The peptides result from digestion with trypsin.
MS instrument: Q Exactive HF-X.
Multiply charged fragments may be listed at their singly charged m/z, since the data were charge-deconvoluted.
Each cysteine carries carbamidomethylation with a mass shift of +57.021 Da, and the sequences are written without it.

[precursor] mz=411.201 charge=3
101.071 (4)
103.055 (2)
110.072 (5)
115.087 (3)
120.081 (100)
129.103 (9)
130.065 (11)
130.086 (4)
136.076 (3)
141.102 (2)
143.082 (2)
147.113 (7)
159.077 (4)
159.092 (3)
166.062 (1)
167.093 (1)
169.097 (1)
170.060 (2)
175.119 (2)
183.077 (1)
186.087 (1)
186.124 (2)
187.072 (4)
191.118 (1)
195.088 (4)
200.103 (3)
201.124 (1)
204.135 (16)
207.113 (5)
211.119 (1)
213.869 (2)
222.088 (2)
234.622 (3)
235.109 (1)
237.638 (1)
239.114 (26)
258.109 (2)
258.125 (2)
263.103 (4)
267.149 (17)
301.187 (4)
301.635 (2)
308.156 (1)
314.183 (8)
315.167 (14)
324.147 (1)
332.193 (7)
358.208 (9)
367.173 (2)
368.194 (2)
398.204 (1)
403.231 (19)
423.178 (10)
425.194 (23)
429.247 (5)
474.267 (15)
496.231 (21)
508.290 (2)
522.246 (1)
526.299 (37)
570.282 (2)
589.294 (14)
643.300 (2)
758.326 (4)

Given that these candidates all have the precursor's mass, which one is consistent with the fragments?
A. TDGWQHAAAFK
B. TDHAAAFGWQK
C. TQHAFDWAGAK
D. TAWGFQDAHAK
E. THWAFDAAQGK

E, i.e. THWAFDAAQGK. Matched b and y ions: 1 for A, 1 for B, 2 for C, 1 for D and 12 for E.

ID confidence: 99%
Assigned peaks: 101.071 = imm(Q), 110.072 = imm(H), 115.087 = int(AA-CO), 120.081 = imm(F), 129.103 = y1-H2O, 130.086 = y1-NH3, 143.082 = int(AA), 147.113 = y1, 159.077 = int(DA-CO), 159.092 = imm(W), 186.087 = int(QG), 186.124 = y2-H2O, 187.072 = int(DA), 200.103 = int(AQ), 204.135 = y2, 211.119 = a2, 235.109 = int(FD-CO), 237.638 = y5++, 239.114 = b2, 258.109 = int(DAA), 258.125 = int(WA), 263.103 = int(FD), 314.183 = y3-H2O, 315.167 = y3-NH3, 324.147 = int(HW), 332.193 = y3, 403.231 = y4, 425.194 = b3, 474.267 = y5, 496.231 = b4, 589.294 = y6, 643.300 = b5, 758.326 = b6